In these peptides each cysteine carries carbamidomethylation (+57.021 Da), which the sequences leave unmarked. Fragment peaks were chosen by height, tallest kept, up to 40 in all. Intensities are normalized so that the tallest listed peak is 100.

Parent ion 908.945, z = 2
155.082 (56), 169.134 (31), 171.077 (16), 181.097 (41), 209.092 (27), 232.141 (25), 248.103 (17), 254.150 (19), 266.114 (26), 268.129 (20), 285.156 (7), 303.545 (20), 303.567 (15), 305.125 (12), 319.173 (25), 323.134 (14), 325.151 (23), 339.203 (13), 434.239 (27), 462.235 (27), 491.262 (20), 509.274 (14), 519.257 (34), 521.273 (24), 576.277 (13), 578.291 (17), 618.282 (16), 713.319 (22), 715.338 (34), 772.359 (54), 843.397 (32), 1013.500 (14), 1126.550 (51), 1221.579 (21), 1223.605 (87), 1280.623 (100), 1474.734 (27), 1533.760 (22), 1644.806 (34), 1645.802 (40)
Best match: GPP(ox)GP(ox)VGPP(ox)GLAGPP(ox)GESGR (tentative, 45%) or GP(ox)P(ox)GPVGPP(ox)GLAGPP(ox)GESGR (speculative, 25%)
Observed mass: 1815.875 Da
Peaks accounted for, assuming the first: b2 (155.082), internal P(ox)G (171.077), y2 (232.141), internal VGP (254.150), b3 (268.129), y3 (319.173), b4 (325.151), internal LAGP (339.203), internal PP(ox)GLAG (509.274), b6-H2O (519.257), b7-H2O (576.277), y6 (618.282), y7 (715.338), y8 (772.359), y9 (843.397), y11 (1013.500), y12 (1126.550), y13 (1223.605), y14 (1280.623), y16-H2O (1474.734), y18-H2O (1644.806), y18-H2O iso1 (1645.802)

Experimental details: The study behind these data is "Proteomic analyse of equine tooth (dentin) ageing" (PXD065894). The sample material stems from Equus caballus. The sample: material: dentin. Digestion was done with trypsin. Spectra were acquired on Q Exactive HF.